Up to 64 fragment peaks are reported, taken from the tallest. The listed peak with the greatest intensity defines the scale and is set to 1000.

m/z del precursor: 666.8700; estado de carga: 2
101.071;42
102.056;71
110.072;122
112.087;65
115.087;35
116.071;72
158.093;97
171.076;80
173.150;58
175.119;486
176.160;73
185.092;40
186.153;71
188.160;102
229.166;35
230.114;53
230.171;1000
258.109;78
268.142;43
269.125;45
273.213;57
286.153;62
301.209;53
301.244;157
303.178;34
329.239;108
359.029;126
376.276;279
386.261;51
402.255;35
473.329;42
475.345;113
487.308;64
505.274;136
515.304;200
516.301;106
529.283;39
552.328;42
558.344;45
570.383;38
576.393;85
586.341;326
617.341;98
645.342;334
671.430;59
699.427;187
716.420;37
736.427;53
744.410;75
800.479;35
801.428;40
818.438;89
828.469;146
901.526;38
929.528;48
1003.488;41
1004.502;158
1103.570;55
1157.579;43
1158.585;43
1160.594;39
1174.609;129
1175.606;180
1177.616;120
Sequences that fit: {"[+229.1629]-VGEAIETTQR": 0.99}
Modified residues: a TMT 6/10/11-plex tag on the N-terminus
Monoisotopic mass: 1331.7248 Da
Protein's organism: Mus musculus
Assigned peaks: whole tag (230.171), y1 (175.119), b4 (586.341), b3 (515.304), b5 (699.427), y9 (1004.502), a1 (301.244), b6 (828.469), y4 (505.274), b1 (329.239), y1-NH3 (158.093), y7 (818.438), internal GEA (258.109), imm E (102.056), imm R-NH3 (112.087), a3 (487.308), y2-NH3 (286.153), a5 (671.430), b2 (386.261), a4 (558.344), imm Q (101.071), a6 (800.479), y2 (303.178)

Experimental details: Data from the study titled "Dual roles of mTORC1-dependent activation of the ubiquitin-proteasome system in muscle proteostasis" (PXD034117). The sample comes from Mus musculus. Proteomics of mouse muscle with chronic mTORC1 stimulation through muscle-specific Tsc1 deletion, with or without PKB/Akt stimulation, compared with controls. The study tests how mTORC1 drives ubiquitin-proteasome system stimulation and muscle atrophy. Recorded for this sample: material: skeletal muscle. Proteolysis: trypsin. Acquisition was done on Q Exactive HF.